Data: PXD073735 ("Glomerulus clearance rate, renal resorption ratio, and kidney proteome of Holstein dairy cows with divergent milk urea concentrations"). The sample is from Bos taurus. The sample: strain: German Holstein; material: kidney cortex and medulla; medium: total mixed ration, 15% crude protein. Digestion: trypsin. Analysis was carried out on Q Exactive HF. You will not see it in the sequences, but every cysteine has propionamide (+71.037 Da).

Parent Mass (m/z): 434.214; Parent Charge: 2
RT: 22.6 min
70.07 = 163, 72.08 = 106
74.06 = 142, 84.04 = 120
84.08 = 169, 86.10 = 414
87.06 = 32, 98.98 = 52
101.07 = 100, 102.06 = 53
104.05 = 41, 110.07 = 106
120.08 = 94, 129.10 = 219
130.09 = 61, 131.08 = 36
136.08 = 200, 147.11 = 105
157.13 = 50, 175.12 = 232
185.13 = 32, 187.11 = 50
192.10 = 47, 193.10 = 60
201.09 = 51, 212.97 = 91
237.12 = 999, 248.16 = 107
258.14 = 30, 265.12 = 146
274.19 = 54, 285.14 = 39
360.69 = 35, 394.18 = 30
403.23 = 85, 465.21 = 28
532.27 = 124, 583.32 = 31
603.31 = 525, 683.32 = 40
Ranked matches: {"TYAELDR": "98%"}
Modified residues: none | Formula: C37H58N10O14 | Theoretical neutral mass: 866.4134 Da | Matched intensity: 61% | Bonds covered: 4 of 6 | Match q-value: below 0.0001 | Neutral mass: 866.413 Da | Stretches of unproven order: T1-Y2, L5-D6
Peaks accounted for: a1 = 74.06, imm(E-H2O) = 84.04, imm(L/I) = 86.10, imm(E) = 102.06, imm(Y) = 136.08, y1 = 175.12, internal AE = 201.09, a2 = 237.12, b2 = 265.12, y3 = 403.23, y4 = 532.27, y5 = 603.31